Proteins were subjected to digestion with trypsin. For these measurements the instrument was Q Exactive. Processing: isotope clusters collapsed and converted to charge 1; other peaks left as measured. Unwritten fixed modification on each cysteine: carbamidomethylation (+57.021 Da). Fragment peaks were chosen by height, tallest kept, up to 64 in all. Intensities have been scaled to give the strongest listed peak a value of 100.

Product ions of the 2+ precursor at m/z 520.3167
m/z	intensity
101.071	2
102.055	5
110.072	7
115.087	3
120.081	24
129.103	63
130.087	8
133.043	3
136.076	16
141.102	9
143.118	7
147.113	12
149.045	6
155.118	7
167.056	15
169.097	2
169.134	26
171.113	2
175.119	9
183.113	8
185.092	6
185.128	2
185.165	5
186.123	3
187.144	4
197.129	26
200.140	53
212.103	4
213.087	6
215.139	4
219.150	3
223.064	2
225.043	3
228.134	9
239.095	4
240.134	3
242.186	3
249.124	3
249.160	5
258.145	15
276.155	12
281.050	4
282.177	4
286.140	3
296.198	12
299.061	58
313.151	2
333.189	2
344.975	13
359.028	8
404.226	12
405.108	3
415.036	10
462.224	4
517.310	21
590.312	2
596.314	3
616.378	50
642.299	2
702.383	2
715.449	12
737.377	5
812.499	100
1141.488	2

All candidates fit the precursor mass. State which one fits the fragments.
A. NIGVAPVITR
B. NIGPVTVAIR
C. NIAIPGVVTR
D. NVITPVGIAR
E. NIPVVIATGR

E - NIPVVIATGR. b and y ion matches: 3 for A, 3 for B, 3 for C, 1 for D and 8 for E.

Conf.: 99%
What each peak is: y1+ = 175.119, y3+ = 333.189, y4+ = 404.226, y5+ = 517.310, y6+ = 616.378, y7+ = 715.449, y8+ = 812.499, b2+ = 228.134, a2+ = 200.140, internal PVV = 296.198